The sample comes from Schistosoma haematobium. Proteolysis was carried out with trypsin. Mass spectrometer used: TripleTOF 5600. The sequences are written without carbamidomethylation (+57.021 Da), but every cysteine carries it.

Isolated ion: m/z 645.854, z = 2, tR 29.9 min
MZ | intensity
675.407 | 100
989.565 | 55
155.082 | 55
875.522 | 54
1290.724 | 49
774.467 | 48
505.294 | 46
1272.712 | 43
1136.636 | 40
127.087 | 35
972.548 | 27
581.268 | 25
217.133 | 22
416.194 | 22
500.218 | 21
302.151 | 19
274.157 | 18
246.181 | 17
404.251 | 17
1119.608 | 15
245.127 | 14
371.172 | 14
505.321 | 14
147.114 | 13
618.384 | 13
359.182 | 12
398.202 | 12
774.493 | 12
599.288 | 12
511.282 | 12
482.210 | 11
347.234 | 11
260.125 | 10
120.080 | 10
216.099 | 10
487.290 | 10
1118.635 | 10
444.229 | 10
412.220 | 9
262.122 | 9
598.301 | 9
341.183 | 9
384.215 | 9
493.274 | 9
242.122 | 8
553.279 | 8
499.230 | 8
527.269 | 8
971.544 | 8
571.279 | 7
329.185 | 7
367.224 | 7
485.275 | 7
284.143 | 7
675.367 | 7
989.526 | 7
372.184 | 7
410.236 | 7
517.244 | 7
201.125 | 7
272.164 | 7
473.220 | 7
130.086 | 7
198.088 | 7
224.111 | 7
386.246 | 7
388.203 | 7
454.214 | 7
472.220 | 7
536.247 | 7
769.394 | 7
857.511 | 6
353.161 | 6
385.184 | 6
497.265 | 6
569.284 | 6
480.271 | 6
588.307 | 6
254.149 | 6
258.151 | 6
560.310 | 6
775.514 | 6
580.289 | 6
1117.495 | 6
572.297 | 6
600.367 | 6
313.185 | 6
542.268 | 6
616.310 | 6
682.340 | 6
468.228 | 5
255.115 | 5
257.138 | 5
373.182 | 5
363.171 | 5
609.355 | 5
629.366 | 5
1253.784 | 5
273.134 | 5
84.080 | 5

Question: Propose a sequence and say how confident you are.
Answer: GPFNTVGITGTVK [near certain]

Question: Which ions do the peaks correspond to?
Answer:
mz,ion
84.080,immonium K-NH3
120.080,immonium F
127.087,a2
130.086,y1-NH3
147.114,y1
155.082,b2
198.088,int(NT-H2O)
201.125,int(TV)
216.099,int(NT)
217.133,int(PF-CO)
245.127,int(PF)
246.181,y2
260.125,int(TGT)
274.157,a3
284.143,b3-H2O
302.151,b3
329.185,int(GITG)
347.234,y3
386.246,y4-H2O
404.251,y4
416.194,b4
487.290,y5-H2O
499.230,b5-H2O
500.218,b5-NH3
505.294,y5
517.244,b5
560.310,y11-NH3²⁺
598.301,b6-H2O
599.288,b6-NH3
600.367,y6-H2O
616.310,b6
618.384,y6
675.407,y7
769.394,b8-NH3
774.467,y8
857.511,y9-H2O
875.522,y9
971.544,y10-H2O
972.548,y10-NH3
989.565,y10
1118.635,y11-H2O
1119.608,y11-NH3
1136.636,y11

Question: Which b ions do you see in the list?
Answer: b2, b3, b4, b5 and b6.

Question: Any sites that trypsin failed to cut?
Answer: No missed cleavages.